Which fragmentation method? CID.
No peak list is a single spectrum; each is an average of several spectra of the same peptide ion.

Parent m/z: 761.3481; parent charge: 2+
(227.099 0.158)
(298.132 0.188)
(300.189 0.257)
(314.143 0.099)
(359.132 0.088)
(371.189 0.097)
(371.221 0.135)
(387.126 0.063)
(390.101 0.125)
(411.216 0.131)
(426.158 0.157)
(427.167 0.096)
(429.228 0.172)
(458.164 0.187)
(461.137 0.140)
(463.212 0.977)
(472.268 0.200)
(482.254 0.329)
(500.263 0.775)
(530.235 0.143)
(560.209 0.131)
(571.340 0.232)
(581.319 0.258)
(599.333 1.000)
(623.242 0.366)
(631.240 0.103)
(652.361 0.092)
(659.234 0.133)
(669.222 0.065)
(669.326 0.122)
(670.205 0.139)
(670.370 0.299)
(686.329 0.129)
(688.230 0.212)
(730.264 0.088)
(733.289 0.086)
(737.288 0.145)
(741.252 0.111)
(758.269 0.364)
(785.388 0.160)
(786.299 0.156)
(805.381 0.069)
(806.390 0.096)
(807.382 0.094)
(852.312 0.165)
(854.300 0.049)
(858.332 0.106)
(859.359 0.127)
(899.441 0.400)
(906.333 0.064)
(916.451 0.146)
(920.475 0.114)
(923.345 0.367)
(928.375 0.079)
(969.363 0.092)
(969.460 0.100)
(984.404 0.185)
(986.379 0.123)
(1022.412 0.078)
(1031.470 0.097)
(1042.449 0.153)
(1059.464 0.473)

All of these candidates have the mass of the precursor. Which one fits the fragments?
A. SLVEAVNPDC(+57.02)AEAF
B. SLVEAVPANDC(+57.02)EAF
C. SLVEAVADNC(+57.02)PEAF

Candidate C. b and y ions matched to peaks: 6 for A, 6 for B and 14 for C.

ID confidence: secure
Assignments: 227.099 [internal PE]; 298.132 [internal PEA]; 300.189 [b3]; 371.189 [internal EAVA]; 387.126 [internal C(+57.02)PE]; 390.101 [internal DNC(+57.02)]; 411.216 [b4-H2O]; 429.228 [b4]; 458.164 [internal C(+57.02)PEA]; 461.137 [internal ADNC(+57.02)]; 463.212 [y4]; 472.268 [a5]; 482.254 [b5-H2O]; 500.263 [b5]; 571.340 [a6]; 581.319 [b6-H2O]; 599.333 [b6]; 623.242 [y5]; 652.361 [b7-H2O]; 670.370 [b7]; 737.288 [y6]; 785.388 [b8]; 852.312 [y7]; 899.441 [b9]; 923.345 [y8]; 1022.412 [y9]; 1031.470 [a10]; 1042.449 [b10-NH3]; 1059.464 [b10]